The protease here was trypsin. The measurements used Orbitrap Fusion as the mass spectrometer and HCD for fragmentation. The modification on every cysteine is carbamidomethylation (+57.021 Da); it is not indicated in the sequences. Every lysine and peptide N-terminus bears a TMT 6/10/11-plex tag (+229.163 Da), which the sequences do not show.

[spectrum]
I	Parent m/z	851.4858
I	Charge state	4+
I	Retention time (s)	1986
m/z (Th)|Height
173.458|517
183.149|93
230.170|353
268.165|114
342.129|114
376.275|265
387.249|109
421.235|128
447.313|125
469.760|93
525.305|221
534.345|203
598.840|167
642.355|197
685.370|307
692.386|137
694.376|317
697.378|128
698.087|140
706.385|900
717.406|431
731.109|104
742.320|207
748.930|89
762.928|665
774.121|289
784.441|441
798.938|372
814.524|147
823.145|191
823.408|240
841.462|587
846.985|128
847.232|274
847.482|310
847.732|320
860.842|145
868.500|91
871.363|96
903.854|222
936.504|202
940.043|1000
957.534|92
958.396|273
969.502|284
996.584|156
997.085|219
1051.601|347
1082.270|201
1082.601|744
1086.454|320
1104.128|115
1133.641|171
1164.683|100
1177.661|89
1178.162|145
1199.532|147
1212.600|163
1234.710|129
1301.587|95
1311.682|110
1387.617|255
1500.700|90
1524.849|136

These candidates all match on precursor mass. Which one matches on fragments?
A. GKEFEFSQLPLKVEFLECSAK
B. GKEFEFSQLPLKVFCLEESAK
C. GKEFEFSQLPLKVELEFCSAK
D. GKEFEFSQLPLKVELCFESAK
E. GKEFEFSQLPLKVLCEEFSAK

A

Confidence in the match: 0.99
Annotated peaks:
cleaved tag: 230.170
y1: 376.275
b3^2+: 387.249
y2: 447.313
b5^2+: 525.305
y3: 534.345
b6^2+: 598.840
b7^2+: 642.355
y4: 694.376
b8-H2O^2+: 697.378
b12^3+: 698.087
b8^2+: 706.385
b13^3+: 731.109
b9^2+: 762.928
b14^3+: 774.121
b15^3+: 823.145
precursor-H2O^4+: 846.985
precursor-NH3^4+: 847.232
precursor-NH3^4+ iso1: 847.482
precursor-NH3^4+ iso2: 847.732
b16^3+: 860.842
b17^3+: 903.854
y6: 936.504
y12^2+: 940.043
y13^2+: 996.584
y13^2+ iso1: 997.085
y14-H2O^2+: 1051.601
y15^2+: 1104.128
y16^2+: 1177.661
y16^2+ iso1: 1178.162
y9: 1311.682
b9: 1524.849
Further peaks fit a co-eluting peptide: TEGPAVGPLISTLQSEGYMSER (3+), giving b5 685.370, y6 742.320, b6 784.441, b7 841.462, y7 871.363, y8 958.396, y9 1086.454, b10 1164.683, y10 1199.532, y12 1387.617, y13 1500.700